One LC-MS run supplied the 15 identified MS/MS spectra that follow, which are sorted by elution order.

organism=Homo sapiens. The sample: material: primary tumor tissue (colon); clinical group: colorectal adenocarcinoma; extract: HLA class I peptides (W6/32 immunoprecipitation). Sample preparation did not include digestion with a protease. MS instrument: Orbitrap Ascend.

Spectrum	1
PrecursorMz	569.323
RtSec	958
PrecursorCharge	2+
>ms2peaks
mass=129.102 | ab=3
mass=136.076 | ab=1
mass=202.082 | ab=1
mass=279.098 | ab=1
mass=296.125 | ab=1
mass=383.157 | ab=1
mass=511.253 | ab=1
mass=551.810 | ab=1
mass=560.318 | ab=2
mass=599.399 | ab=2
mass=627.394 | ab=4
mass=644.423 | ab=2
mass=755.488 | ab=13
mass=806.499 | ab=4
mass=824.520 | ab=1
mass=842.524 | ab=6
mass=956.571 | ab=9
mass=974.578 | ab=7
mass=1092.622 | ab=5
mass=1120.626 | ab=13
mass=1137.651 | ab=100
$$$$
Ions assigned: {"755.488": "b7+", "956.571": "b9+", "842.524": "b8+", "627.394": "b6+", "560.318": "parent-H2O++", "599.399": "a6+", "136.076": "imm Y", "296.125": "y2+", "383.157": "y3+", "511.253": "y4+", "824.520": "b8-H2O+", "279.098": "y2-NH3+"}
Possible peptides:
#1 RKAASLKSNY	fairly confident

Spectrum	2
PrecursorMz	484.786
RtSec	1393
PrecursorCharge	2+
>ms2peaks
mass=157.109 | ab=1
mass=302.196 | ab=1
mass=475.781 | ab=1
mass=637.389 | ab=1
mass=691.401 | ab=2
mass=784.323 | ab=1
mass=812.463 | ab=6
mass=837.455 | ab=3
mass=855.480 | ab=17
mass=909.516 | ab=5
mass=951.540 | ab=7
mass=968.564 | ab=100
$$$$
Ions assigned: {"968.564": "parent+", "812.463": "y7+", "837.455": "b7+", "691.401": "b6-NH3+", "475.781": "parent-H2O++", "637.389": "b5+"}
Possible peptides:
#1 RPVQRAEL	fairly confident

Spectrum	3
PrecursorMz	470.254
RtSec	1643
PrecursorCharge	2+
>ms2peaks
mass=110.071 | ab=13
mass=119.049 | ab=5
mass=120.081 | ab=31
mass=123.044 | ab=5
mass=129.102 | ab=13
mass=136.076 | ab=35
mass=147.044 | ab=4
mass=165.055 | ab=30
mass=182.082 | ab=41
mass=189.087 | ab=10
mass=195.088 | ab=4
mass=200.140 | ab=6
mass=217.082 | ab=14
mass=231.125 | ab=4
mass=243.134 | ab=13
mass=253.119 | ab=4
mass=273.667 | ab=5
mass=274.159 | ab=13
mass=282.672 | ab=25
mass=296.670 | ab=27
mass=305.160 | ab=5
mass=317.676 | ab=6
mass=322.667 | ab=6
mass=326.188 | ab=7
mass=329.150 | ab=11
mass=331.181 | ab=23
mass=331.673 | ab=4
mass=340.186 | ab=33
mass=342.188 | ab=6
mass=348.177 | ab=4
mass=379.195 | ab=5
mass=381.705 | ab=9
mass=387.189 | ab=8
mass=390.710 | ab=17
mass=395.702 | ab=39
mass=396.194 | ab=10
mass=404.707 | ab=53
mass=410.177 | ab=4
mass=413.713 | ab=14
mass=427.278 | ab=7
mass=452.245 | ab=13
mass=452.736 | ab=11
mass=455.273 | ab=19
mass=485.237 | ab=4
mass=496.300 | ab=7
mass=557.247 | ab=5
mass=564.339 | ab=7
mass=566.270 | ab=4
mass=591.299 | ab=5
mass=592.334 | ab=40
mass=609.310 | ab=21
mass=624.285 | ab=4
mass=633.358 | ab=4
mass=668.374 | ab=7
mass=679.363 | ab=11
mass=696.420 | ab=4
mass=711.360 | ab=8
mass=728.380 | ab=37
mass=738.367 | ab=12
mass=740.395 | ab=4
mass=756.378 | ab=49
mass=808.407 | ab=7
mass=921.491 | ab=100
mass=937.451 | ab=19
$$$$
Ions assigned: {"404.707": "b7++", "592.334": "b5+", "395.702": "b7-H2O++", "340.186": "b6++", "296.670": "b5++", "331.181": "b6-H2O++", "455.273": "b4+", "243.134": "y2-H2O+", "110.071": "imm H", "679.363": "b6+", "396.194": "b7-NH3++", "564.339": "a5+", "808.407": "b7+", "427.278": "a4+", "342.188": "b3+", "485.237": "y4+", "331.673": "b6-NH3++", "348.177": "y3+"}
Possible peptides:
#1 QRGLHSEL	confident

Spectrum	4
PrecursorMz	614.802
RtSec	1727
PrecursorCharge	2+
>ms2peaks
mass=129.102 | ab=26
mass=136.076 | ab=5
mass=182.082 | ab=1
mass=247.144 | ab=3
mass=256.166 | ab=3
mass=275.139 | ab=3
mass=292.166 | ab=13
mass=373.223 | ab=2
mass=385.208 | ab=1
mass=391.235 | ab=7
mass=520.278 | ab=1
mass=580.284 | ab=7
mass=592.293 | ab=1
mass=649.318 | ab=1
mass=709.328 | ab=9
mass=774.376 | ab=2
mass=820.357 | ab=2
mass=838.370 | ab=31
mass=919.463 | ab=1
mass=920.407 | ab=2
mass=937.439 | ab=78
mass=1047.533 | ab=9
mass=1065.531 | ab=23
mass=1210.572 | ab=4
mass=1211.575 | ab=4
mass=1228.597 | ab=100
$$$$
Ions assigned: {"1228.597": "parent+", "937.439": "y7+", "838.370": "y6+", "1065.531": "y8+", "292.166": "b2+", "709.328": "y5+", "1047.533": "b8+", "391.235": "b3+", "580.284": "y4+", "136.076": "imm Y", "275.139": "b2-NH3+", "920.407": "y7-NH3+", "820.357": "y6-H2O+", "373.223": "b3-H2O+", "520.278": "b4+", "919.463": "b7+", "649.318": "b5+", "182.082": "y1+"}
Possible peptides:
#1 YKVEENRQY	confident

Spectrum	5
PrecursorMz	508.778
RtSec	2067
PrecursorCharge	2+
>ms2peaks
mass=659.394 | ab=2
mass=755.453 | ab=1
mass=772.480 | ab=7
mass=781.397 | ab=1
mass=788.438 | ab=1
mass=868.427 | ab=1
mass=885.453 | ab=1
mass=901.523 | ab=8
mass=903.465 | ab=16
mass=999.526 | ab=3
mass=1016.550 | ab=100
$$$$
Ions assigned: {"1016.550": "parent+", "901.523": "y8+", "772.480": "y7+", "659.394": "y6+", "755.453": "y7-NH3+", "868.427": "b8-NH3+", "781.397": "b7-NH3+", "885.453": "b8+"}
Possible peptides:
#1 DELRRAGSL	fairly confident

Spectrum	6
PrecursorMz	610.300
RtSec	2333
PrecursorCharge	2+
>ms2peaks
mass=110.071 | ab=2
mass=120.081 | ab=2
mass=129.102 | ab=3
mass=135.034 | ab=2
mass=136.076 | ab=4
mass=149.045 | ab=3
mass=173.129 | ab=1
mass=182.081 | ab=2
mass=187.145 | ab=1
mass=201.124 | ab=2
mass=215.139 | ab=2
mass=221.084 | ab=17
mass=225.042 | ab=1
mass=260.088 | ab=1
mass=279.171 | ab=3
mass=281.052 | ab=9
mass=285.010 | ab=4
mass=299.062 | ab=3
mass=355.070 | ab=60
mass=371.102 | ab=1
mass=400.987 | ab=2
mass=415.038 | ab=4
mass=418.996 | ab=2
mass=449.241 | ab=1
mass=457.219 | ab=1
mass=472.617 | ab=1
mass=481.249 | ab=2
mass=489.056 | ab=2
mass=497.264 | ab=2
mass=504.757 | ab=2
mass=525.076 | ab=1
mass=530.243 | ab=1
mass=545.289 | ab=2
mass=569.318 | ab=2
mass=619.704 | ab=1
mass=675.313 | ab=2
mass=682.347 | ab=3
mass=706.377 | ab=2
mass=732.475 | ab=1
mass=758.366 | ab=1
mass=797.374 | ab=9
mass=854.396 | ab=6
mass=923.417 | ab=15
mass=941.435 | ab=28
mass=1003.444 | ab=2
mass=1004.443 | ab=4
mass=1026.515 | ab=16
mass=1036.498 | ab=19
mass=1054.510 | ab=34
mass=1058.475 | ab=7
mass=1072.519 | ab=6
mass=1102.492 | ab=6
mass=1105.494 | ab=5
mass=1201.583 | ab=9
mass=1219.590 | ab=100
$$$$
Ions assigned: {"1219.590": "parent+", "1054.510": "b9+", "941.435": "b8+", "1036.498": "b9-H2O+", "1026.515": "a9+", "923.417": "b8-H2O+", "797.374": "b6+", "854.396": "b7+", "682.347": "b5+", "279.171": "y2+", "110.071": "imm H", "545.289": "b4+", "675.313": "y6+", "120.081": "imm F", "260.088": "int(DGS)"}
Possible peptides:
#1 RKMEHDGSLF	confident

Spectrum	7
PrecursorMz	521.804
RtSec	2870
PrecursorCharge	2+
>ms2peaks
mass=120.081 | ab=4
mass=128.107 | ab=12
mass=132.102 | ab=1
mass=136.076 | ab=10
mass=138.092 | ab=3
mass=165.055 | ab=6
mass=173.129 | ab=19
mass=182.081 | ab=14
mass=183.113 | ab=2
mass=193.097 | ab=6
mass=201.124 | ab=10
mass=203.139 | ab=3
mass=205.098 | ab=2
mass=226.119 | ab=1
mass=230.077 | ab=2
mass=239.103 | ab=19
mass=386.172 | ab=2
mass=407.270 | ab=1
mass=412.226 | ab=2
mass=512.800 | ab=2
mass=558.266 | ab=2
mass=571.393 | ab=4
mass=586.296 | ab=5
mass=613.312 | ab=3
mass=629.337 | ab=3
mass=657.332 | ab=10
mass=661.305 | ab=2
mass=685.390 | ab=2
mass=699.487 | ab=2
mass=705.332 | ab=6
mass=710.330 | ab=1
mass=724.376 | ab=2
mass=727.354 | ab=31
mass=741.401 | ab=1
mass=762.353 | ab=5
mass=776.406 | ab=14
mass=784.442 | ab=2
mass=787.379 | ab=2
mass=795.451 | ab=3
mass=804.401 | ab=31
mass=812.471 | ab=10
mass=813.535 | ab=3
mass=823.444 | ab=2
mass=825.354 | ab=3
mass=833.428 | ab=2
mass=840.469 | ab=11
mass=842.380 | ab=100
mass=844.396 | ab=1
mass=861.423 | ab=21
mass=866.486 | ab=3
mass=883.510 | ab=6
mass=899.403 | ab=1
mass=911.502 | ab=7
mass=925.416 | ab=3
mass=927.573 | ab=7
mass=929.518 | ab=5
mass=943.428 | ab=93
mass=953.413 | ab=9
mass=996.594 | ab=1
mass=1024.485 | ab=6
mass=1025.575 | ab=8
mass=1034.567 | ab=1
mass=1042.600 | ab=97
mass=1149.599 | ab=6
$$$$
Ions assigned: {"1042.600": "parent+", "840.469": "b7+", "812.471": "a7+", "927.573": "y8+", "911.502": "b8+", "883.510": "a8+", "571.393": "y5+", "203.139": "y2+", "813.535": "y7+", "699.487": "y6+", "230.077": "b2+", "512.800": "parent-H2O++", "412.226": "b7-NH3++", "823.444": "b7-NH3+", "724.376": "b6-NH3+", "132.102": "y1+", "407.270": "y7++", "741.401": "b6+"}
Possible peptides:
#1 DNNKRLVAL	fairly confident
Likely co-fragmented peptide: VTDNRAFGY [z=2] - y1+ 182.081, b2+ 201.124, y2+ 239.103, y3+ 386.172, b5+ 586.296, y5+ 613.312, b6+ 657.332, y6+ 727.354, b7+ 804.401, y7+ 842.380, b8+ 861.423, y8+ 943.428

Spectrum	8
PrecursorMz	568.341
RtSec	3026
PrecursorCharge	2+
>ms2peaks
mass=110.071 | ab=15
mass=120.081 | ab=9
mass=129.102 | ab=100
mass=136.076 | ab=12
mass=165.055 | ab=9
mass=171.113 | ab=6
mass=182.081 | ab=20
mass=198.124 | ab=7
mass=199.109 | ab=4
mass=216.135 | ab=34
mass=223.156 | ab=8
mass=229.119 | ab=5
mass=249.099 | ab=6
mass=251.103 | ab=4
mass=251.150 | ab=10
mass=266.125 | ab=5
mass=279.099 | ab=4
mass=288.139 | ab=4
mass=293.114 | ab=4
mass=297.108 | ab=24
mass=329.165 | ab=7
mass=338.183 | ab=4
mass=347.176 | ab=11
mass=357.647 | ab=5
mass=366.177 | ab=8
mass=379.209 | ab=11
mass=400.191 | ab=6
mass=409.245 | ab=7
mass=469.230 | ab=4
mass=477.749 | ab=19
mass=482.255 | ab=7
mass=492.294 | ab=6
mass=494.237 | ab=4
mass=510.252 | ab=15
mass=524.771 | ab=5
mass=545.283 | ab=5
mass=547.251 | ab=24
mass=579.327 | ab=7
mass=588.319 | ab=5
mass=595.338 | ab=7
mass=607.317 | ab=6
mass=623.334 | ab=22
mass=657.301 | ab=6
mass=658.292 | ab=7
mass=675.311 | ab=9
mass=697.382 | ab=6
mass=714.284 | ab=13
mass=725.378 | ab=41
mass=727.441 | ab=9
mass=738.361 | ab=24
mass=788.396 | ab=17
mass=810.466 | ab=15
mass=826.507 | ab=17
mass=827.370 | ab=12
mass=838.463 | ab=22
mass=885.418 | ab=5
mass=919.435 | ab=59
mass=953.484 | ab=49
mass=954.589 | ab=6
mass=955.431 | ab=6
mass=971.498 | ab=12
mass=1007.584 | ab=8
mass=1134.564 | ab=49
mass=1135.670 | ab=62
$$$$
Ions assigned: {"1135.670": "parent+", "182.081": "y1+", "826.507": "b7+", "136.076": "imm Y", "727.441": "b6+", "1007.584": "y8+", "409.245": "y3+", "954.589": "b8+"}
Possible peptides:
#1 KKIELDVKY	fairly confident

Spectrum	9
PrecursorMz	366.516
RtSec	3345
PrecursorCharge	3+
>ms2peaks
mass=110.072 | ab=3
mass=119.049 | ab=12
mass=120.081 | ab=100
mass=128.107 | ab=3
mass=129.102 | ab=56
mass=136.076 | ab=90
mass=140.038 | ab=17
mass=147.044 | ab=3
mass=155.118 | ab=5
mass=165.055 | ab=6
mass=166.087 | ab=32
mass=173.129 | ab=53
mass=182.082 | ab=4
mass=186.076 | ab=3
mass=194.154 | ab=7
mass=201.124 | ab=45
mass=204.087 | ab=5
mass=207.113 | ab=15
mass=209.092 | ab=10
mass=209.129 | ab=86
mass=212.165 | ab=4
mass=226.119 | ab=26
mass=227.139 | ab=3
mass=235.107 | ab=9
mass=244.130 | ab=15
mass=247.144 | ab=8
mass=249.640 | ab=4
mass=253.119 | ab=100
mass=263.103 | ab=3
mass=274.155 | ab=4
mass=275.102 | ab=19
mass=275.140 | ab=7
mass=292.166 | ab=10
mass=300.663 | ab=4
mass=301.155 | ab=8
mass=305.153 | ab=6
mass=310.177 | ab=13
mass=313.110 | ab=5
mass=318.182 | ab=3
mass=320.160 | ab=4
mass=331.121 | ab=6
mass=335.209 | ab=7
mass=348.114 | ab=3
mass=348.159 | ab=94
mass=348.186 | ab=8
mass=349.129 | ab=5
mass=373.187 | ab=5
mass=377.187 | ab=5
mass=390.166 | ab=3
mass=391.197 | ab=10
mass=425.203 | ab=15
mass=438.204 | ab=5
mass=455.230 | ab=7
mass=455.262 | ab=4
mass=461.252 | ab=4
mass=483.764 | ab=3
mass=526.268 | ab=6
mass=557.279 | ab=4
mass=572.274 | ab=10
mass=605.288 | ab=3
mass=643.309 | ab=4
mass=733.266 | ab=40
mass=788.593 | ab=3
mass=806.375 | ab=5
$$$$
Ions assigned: {"120.081": "imm F", "136.076": "imm Y", "425.203": "y3+", "310.177": "y2+", "292.166": "b2+", "572.274": "y4+", "391.197": "int(FDK)", "455.230": "b3+", "275.140": "b2-NH3+", "526.268": "b4+", "438.204": "b3-NH3+", "806.375": "y6+", "182.082": "y1+", "643.309": "y5+", "274.155": "b2-H2O+"}
Possible peptides:
#1 YKYAFDKY	confident

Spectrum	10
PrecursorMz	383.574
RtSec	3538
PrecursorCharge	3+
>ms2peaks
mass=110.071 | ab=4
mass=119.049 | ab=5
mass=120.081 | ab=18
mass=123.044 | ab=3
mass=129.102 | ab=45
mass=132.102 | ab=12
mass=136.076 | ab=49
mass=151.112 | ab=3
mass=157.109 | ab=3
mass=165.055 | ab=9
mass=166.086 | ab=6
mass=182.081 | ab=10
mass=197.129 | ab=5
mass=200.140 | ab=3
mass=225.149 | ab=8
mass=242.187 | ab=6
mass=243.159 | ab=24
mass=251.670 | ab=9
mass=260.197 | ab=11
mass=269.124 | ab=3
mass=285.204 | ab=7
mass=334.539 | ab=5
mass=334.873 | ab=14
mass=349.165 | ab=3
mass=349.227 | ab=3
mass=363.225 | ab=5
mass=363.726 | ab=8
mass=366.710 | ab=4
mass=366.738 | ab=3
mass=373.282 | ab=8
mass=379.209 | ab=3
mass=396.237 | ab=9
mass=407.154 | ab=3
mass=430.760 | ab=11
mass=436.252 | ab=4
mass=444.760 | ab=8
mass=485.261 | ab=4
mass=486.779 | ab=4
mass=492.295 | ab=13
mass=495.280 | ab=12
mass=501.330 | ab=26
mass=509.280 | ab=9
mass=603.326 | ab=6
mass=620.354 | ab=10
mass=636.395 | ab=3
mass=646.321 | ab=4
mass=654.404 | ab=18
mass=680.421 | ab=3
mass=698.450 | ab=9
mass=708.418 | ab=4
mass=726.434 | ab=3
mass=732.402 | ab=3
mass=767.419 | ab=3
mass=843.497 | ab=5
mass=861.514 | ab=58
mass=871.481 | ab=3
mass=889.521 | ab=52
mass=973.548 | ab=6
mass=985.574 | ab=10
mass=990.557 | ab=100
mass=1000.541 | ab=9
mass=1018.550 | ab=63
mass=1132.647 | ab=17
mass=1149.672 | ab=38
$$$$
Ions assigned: {"889.521": "b7+", "136.076": "imm Y", "129.102": "b2++", "132.102": "y1+", "260.197": "y2+", "373.282": "y3+", "242.187": "y2-H2O+", "646.321": "b5-NH3+", "436.252": "b7-H2O++", "407.154": "int(YEN)"}
Possible peptides:
#1 KKYENILKL	fairly confident

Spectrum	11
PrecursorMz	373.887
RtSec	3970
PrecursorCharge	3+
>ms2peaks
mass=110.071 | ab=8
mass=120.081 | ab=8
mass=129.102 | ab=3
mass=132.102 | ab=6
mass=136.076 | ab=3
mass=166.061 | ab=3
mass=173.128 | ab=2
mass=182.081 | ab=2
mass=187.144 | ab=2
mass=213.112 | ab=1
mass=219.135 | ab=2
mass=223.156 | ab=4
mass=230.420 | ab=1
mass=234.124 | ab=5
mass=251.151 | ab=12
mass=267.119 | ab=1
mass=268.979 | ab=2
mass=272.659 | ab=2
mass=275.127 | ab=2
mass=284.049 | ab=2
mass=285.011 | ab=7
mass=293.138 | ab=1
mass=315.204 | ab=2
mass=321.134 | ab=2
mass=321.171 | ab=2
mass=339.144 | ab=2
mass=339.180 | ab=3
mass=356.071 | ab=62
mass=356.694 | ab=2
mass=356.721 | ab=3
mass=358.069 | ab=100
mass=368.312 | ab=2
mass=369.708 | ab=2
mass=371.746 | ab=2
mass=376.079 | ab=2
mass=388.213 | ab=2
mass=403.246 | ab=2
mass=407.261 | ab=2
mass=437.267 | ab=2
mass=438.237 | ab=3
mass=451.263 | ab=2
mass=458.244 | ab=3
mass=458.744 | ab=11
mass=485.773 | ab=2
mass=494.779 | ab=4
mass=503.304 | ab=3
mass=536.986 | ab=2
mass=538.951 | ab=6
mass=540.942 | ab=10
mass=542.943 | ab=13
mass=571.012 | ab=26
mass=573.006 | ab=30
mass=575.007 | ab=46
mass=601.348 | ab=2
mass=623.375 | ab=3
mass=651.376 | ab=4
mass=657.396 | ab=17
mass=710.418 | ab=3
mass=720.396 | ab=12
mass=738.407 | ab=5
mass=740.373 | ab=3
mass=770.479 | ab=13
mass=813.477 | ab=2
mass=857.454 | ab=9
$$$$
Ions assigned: {"657.396": "b5+", "770.479": "b6+", "251.151": "b2+", "110.071": "imm H", "132.102": "y1+", "494.779": "b8++", "223.156": "a2+", "601.348": "y5-H2O+", "451.263": "b7++", "219.135": "y2+", "485.773": "b8-H2O++", "388.213": "b3+"}
Possible peptides:
#1 IHHIRLMSL	fairly confident

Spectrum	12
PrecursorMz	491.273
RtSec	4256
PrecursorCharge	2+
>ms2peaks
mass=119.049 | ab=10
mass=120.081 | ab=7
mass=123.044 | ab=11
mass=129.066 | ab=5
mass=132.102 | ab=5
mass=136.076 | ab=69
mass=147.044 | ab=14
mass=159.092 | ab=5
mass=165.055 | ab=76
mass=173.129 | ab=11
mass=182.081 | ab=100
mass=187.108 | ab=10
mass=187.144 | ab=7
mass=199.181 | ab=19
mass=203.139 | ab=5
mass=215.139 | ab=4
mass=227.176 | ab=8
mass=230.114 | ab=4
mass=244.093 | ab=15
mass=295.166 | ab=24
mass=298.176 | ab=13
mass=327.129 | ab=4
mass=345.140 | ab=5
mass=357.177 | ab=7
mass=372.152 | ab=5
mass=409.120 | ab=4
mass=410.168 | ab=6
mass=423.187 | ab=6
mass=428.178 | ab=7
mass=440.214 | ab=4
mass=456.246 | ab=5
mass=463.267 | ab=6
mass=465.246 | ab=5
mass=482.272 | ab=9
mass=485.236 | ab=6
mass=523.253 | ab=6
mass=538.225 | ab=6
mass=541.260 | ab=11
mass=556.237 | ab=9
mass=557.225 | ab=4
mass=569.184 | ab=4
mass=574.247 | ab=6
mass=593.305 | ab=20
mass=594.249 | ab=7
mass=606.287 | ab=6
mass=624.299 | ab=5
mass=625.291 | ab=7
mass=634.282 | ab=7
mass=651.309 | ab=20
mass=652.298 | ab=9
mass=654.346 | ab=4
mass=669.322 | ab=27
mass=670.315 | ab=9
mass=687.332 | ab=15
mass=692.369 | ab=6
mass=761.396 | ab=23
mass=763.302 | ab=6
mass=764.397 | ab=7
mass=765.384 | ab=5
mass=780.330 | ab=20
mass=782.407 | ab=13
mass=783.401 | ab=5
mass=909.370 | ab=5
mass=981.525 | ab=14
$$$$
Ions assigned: {"761.396": "b7-H2O+", "593.305": "b5+", "692.369": "b6+", "465.246": "b4+", "132.102": "y1+", "203.139": "y2+"}
Possible peptides:
#1 HVDLQVSAL	fairly confident
Likely co-fragmented peptide: GADQTTLLY [z=2] - b2+ 129.066, y1+ 182.081, b3+ 244.093, y2+ 295.166, b4+ 372.152, b6+ 574.247, b7+ 687.332

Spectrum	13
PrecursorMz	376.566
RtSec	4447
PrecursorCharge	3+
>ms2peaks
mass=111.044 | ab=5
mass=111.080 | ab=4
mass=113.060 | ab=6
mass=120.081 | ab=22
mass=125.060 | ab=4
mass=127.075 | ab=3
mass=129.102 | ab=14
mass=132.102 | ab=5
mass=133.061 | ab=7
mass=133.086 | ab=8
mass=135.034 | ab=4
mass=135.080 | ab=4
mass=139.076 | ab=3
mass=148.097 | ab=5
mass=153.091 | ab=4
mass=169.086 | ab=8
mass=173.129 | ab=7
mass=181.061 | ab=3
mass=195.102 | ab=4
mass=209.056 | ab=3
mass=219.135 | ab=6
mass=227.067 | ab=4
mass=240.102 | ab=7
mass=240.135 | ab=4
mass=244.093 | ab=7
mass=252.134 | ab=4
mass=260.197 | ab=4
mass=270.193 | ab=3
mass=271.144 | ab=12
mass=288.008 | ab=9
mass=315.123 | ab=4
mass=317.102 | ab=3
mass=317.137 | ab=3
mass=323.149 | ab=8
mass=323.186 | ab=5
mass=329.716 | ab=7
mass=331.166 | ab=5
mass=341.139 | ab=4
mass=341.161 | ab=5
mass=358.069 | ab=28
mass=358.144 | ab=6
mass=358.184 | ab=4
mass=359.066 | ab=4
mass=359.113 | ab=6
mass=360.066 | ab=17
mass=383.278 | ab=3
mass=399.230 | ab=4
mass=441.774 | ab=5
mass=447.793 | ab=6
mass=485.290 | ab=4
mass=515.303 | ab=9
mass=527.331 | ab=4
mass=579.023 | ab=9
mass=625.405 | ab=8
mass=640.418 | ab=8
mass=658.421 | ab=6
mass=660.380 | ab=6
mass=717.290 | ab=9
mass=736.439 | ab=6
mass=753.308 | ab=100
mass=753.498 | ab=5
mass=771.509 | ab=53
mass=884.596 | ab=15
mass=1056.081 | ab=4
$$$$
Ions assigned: {"771.509": "y6+", "884.596": "y7+", "640.418": "y5-H2O+", "329.716": "y5++", "244.093": "b2+", "658.421": "y5+", "753.498": "y6-H2O+", "132.102": "y1+", "227.067": "b2-NH3+", "527.331": "int(RLEK)", "260.197": "y2+", "383.278": "int(IIR)"}
Possible peptides:
#1 DQIIRLEKL	confident

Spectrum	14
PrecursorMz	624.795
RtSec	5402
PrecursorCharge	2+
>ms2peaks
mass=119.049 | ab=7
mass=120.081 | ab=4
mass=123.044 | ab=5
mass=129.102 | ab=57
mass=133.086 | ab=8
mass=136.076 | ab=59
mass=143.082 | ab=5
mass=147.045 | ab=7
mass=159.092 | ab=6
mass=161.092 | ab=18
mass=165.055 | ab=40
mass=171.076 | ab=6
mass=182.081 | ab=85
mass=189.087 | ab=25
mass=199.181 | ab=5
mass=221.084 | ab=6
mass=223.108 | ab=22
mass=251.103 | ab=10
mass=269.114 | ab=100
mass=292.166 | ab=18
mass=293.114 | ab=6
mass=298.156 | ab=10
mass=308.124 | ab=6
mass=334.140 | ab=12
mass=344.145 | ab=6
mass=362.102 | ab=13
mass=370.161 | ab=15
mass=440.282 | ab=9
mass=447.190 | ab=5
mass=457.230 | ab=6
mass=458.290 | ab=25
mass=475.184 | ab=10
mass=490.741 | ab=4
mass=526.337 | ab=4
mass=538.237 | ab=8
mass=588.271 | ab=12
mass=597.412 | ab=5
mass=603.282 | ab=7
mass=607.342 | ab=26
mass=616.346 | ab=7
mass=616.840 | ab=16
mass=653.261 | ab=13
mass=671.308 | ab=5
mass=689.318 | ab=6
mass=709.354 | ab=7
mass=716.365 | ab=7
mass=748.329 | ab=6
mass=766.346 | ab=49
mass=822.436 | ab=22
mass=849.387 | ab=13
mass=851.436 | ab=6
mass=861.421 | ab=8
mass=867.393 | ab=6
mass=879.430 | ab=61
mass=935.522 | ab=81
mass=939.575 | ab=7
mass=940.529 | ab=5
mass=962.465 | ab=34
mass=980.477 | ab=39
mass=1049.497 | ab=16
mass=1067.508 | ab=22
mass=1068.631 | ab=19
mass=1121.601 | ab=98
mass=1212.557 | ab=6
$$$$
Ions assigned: {"269.114": "y2+", "182.081": "y1+", "879.430": "b7+", "136.076": "imm Y", "766.346": "b6+", "980.477": "b8+", "962.465": "b8-H2O+", "189.087": "int(TS)", "1067.508": "b9+", "161.092": "int(TS-CO)", "292.166": "b2+", "1049.497": "b9-H2O+", "370.161": "y3+", "362.102": "int(MDD)", "653.261": "b5+", "475.184": "int(MDDL)", "251.103": "y2-H2O+", "861.421": "b7-H2O+", "538.237": "b4+", "457.230": "int(DDLL)", "171.076": "int(TS-H2O)", "851.436": "a7+", "344.145": "int(DDL)", "748.329": "b6-H2O+", "490.741": "b8++"}
Possible peptides:
#1 YKMDDLLTSY	confident
Likely co-fragmented peptide: KWLLRLEEY [z=2] - y5+ 709.354, y6+ 822.436, y7+ 935.522, b7+ 939.575, y8+ 1121.601

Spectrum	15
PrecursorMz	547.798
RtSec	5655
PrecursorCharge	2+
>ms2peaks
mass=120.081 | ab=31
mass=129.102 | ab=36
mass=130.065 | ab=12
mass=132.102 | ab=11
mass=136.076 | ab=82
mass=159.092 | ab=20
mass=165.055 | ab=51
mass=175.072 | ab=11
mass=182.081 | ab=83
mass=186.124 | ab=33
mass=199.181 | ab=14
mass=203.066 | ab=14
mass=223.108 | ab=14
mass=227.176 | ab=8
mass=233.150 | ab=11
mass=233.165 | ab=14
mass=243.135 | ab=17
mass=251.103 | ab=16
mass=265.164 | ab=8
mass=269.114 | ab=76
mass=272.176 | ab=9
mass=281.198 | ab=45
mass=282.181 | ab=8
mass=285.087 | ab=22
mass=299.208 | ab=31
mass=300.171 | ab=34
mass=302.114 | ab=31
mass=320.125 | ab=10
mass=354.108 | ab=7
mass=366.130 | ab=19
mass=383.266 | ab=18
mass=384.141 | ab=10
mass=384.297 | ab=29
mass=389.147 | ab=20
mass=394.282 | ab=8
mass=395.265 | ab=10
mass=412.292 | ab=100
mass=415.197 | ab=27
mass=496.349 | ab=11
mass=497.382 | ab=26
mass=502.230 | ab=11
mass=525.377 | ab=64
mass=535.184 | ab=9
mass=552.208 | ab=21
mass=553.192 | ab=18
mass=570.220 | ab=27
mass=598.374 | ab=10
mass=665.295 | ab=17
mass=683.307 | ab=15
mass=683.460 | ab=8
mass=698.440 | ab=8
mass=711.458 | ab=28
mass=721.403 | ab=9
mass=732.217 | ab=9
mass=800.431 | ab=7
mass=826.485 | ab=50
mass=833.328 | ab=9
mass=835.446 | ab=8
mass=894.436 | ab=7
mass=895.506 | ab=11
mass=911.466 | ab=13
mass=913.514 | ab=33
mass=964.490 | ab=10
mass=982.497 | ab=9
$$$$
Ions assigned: {"412.292": "b4+", "182.081": "y1+", "136.076": "imm Y", "269.114": "y2+", "525.377": "b5+", "826.485": "b7+", "281.198": "b3-H2O+", "300.171": "int(IW)", "186.124": "b2+", "913.514": "b8+", "302.114": "int(WD)", "299.208": "b3+", "384.297": "a4+", "711.458": "b6+", "415.197": "int(IWD)", "570.220": "y4+", "497.382": "a5+", "552.208": "y4-H2O+", "389.147": "int(WDS)", "159.092": "imm W", "366.130": "y3-H2O+", "665.295": "y5-H2O+", "251.103": "y2-H2O+", "683.307": "y5+", "199.181": "int(LI-CO)", "203.066": "int(DS)", "175.072": "int(DS-CO)", "895.506": "b8-H2O+", "502.230": "int(IWDS)", "395.265": "b4-NH3+", "384.141": "y3+", "272.176": "int(IW-CO)", "282.181": "b3-NH3+", "227.176": "int(LI)", "683.460": "a6+", "394.282": "b4-H2O+"}
Possible peptides:
#1 GKLIIWDSY	confident